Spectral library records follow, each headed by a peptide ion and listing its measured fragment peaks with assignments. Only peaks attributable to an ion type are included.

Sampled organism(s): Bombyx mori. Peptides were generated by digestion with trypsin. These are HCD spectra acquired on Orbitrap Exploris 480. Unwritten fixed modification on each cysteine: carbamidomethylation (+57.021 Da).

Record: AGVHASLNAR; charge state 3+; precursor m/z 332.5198
  110.072 : 100 = immonium H
  112.088 : 6 = immonium R-17
  129.067 : 7 = b2
  158.094 : 12 = y1-17
  175.120 : 34 = y1
  181.110 : 10 = int HA-28
  186.090 : 3 = int NA
  209.104 : 22 = int HA
  229.131 : 6 = y2-17
  237.136 : 10 = int VH
  246.157 : 19 = y2
  294.158 : 24 = int GVH
  296.138 : 3 = int HAS
  315.169 : 3 = int SLN
  337.203 : 3 = a4
  343.173 : 7 = y3-17
  360.201 : 38 = y3
  365.196 : 12 = b4
  375.706 : 5 = y7-18^2+
  376.202 : 5 = y7-17^2+
  384.711 : 41 = y7^2+
  436.232 : 6 = b5
  462.760 : 3 = y9^2+
  473.287 : 11 = y4
  495.271 : 5 = a6
  505.255 : 4 = b6-18
  523.267 : 10 = b6
  543.292 : 4 = y5-17
  560.319 : 42 = y5
  613.348 : 4 = y6-18
  614.332 : 8 = y6-17
  631.356 : 77 = y6
  768.417 : 11 = y7
Probability: 0.99

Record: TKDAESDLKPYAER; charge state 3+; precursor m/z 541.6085
  158.093 : 5 = y1-17
  175.120 : 21 = y1
  212.141 : 4 = b2-18
  230.152 : 8 = b2
  316.116 : 7 = int DAE
  318.164 : 13 = y5^2+
  332.111 : 4 = int ESD
  375.203 : 6 = y3
  538.266 : 10 = y4
  618.295 : 4 = y5-17
  635.319 : 100 = y5
  639.823 : 4 = y11^2+
  697.338 : 15 = y12^2+
  747.321 : 6 = b7
  763.416 : 12 = y6
  876.503 : 7 = y7
  971.483 : 7 = b9-17
  1078.557 : 7 = y9
Probability: 0.99

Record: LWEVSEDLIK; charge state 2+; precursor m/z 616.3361
  129.103 : 18 = y1-18
  130.087 : 15 = y1-17
  147.114 : 28 = y1
  159.093 : 47 = immonium W
  260.199 : 19 = y2
  272.178 : 90 = a2
  300.173 : 66 = b2
  332.111 : 30 = int SED
  358.162 : 7 = int EDL
  373.284 : 15 = y3
  429.217 : 13 = b3
  431.179 : 7 = int VSED
  445.194 : 22 = int EVSE
  488.314 : 14 = y4
  704.390 : 43 = y6
  803.457 : 53 = y7
  914.490 : 20 = y8-18
  932.501 : 100 = y8
  1118.582 : 16 = y9
Probability: 0.99